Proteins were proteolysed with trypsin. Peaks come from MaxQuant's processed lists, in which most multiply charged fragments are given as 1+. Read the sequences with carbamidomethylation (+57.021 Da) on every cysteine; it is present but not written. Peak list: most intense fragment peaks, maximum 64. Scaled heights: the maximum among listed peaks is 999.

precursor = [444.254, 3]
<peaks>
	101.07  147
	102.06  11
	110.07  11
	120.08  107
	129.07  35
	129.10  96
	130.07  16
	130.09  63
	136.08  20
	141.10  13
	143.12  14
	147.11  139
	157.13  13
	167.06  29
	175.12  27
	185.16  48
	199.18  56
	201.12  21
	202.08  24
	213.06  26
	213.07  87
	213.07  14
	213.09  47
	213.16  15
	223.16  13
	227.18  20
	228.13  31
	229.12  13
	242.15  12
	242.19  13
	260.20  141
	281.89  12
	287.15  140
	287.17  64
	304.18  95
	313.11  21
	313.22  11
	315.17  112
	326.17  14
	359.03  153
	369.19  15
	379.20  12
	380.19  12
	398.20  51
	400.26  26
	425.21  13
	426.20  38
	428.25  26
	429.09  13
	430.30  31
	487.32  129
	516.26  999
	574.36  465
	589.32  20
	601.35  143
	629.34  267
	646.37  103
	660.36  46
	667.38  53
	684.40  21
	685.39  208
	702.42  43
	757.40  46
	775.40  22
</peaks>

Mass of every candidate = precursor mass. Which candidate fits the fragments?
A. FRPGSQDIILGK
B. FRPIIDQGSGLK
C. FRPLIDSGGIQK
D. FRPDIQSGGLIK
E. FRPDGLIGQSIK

FRPDIQSGGLIK (D). The counts of b and y ions that match are 3 for A, 4 for B, 3 for C, 11 for D and 4 for E.

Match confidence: secure, 99%
Ions assigned: [(147.11, "y1"), (260.20, "y2"), (430.30, "y4"), (487.32, "y5"), (574.36, "y6"), (702.42, "y7"), (304.18, "b2"), (516.26, "b4"), (629.34, "b5"), (757.40, "b6"), (379.20, "b6++"), (129.10, "y1-H2O"), (130.09, "y1-NH3"), (242.19, "y2-H2O"), (684.40, "y7-H2O"), (685.39, "y7-NH3"), (287.15, "b2-NH3"), (601.35, "a5"), (199.18, "LI-CO internal"), (201.12, "DI-CO internal"), (202.08, "SGG internal"), (213.09, "PD internal"), (227.18, "LI internal"), (228.13, "GGL internal"), (229.12, "DI internal"), (242.15, "IQ internal"), (315.17, "SGGL internal"), (326.17, "PDI internal"), (369.19, "RPD internal"), (101.07, "Imm-Q"), (120.08, "Imm-F")]